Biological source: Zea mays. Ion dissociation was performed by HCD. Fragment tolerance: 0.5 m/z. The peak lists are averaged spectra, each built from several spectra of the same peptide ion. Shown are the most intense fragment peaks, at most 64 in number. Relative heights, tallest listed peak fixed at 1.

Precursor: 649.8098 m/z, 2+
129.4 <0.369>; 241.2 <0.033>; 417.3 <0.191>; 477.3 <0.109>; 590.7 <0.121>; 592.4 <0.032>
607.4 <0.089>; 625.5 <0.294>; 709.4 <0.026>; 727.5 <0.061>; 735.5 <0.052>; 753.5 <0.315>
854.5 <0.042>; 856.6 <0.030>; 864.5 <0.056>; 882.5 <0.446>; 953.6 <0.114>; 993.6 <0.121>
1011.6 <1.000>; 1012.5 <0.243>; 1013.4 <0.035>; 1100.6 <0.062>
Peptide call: TWEEQAHIER
Posterior probability: 0.99
PTMs: none; Molecular formula: C56H83N17O19; Calculated mass: 1297.6051 Da; Explained intensity: 74%; Bonds covered: 4 of 9; Order not shown by the fragments: T1-W2, A6-R10
What each peak is: {"y5": 625.5, "y6 +Q": 753.5, "y7 +E": 882.5, "y8 +E": 1011.6, "y5-18": 607.4, "y6-18": 735.5, "y8-18": 993.6, "b6-18": 727.5, "a7": 854.5, "b3 or y3": 417.3, "y8 M+1": 1012.5}